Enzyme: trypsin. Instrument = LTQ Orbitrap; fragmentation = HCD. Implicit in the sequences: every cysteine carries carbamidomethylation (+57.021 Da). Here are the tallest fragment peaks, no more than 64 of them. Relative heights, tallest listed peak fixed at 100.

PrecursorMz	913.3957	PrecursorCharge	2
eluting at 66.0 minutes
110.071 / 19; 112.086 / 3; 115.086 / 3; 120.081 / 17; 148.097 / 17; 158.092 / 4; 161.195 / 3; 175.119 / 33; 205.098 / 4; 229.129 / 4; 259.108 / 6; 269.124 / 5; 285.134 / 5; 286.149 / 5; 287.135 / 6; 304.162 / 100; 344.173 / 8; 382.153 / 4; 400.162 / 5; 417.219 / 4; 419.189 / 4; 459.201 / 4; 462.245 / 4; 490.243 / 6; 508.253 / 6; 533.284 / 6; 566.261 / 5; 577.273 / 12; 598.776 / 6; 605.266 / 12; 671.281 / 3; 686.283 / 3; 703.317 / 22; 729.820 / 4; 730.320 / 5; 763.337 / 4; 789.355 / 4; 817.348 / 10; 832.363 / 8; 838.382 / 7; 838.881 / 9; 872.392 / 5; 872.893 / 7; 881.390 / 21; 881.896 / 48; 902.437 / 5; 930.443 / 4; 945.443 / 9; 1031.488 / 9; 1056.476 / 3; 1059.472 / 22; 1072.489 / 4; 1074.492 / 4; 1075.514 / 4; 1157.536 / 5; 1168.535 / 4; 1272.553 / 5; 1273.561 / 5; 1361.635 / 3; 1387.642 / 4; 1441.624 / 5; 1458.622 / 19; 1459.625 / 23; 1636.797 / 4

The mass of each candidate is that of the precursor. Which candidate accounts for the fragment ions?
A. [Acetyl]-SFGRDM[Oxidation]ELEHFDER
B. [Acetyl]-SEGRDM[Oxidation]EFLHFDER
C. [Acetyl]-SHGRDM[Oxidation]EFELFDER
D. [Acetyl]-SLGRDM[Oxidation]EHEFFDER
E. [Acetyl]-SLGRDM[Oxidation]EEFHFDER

Best fit: A
A count of matched b and y ions gives 10 for A, 5 for B, 4 for C, 4 for D and 5 for E.

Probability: 0.99
Assignments:
110.071 imm H
112.086 imm R-NH3
120.081 imm F
158.092 y1-NH3
175.119 y1
205.098 internal-FG
259.108 b2-H2O
285.134 internal-HF
286.149 y2-H2O
287.135 y2-NH3
304.162 y2
400.162 internal-HFD
419.189 y3
462.245 a4
490.243 b4
566.261 y4
577.273 a5
605.266 b5
686.283 y5-NH3
703.317 y5
817.348 b7-CH4SO
832.363 y6
945.443 y7
1056.476 y8-H2O
1059.472 b9-CH4SO
1074.492 y8
1272.553 y10-CH4SO
1273.561 y10-CH4SO isotope
1458.622 b12-CH4SO
1459.625 b12-CH4SO isotope